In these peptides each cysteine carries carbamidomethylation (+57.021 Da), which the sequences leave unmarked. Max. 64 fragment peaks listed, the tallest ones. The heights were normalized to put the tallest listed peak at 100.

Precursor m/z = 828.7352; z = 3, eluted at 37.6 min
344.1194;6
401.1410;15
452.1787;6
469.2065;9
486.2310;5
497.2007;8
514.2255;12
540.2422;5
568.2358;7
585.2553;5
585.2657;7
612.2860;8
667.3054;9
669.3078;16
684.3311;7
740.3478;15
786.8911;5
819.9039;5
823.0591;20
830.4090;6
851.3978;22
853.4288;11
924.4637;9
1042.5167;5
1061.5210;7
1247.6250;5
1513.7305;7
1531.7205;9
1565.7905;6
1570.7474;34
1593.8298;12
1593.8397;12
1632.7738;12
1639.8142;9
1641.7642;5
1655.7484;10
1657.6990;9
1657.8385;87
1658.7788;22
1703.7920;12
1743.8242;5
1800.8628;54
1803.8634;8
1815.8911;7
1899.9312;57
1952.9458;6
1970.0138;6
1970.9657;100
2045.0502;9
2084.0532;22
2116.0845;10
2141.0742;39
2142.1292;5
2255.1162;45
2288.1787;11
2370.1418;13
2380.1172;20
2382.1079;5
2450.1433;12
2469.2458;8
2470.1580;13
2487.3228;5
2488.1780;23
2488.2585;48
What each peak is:
* 612.2860 = y_5
* 669.3078 = y_6 +G
* 740.3478 = y_7 +A
* 853.4288 = y_8 +L
* 924.4637 = y_9 +A
* 1061.5210 = y_10 +H
* 1247.6250 = y_12 +VS
* 1513.7305 = y_14 +HE
* 1570.7474 = y_15 +G
* 851.3978 = y_16^2 +M
* 1800.8628 = y_17 +V
* 1899.9312 = y_18 +V
* 1970.9657 = y_19 +A
* 2084.0532 = y_20 +L
* 1042.5167 = y_20^2
* 2141.0742 = y_21 +G
* 2255.1162 = y_22 +N
* 2370.1418 = y_23 +D
* 344.1194 = b_3 +NDN
* 401.1410 = b_4 +G
* 514.2255 = b_5 +L
* 585.2657 = b_6 +A
* 684.3311 = b_7 +V
* 1815.8911 = b_18
* 1952.9458 = y_19-H2O
* 497.2007 = b_5-NH3
* 568.2358 = b_6-NH3
* 667.3054 = b_7-NH3
* 486.2310 = a_5
* 823.0591 = precursor-NH3^3
Top hit: NDNGLAVVMGHEVSHALAGHGNER (99%)
Calculated mass: 2483.1724 Da
Precursor mass error: +4.6 ppm
Share of listed intensity explained: 57%
Backbone bonds with an ion: 17 of 23
Residues the ladder does not order: H11-E12, V13-S14, H20-R24

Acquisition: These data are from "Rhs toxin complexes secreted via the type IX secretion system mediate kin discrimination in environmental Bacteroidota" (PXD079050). Origin (species): Chryseobacterium nematophagum. Conditions of this sample: material: culture supernatant (secreted proteins); time: overnight culture; extract: TCA precipitation. Proteins were subjected to digestion with trypsin. Instrument = timsTOF HT.